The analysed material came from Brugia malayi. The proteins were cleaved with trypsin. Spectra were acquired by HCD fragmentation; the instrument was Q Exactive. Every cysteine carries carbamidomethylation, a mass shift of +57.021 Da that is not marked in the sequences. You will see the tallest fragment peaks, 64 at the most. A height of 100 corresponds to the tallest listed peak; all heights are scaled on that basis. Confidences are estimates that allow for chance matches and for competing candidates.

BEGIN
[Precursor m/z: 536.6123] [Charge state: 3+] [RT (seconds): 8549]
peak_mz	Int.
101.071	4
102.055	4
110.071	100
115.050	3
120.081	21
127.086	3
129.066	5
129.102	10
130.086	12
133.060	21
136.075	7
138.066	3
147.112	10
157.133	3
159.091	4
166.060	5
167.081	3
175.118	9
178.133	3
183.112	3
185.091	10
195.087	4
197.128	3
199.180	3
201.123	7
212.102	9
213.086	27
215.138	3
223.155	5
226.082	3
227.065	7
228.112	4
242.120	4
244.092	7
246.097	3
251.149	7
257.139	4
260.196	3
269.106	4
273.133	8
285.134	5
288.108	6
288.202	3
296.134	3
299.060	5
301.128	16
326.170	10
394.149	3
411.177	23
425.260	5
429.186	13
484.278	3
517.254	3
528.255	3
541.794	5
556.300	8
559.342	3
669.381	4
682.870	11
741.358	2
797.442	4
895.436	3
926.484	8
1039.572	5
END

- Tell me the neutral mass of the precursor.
  In daltons, 1606.815, from (m/z − 1.00728) × 3.

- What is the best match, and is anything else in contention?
  DQPDIIEQIMHLR
Estimated probability: 0.99
Lower-ranked matches: none found

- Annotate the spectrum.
  y1 (175.118), y2 (288.202), y3 (425.260), y4 (556.300), y5 (669.381), y6 (797.442), y7 (926.484), y8 (1039.572), y11(2+) (682.870), b2 (244.092), b2-H2O (226.082), b2-NH3 (227.065), int PDI (326.170), int IIEQ (484.278), immonium Q (101.071), immonium E (102.055), immonium H (110.071)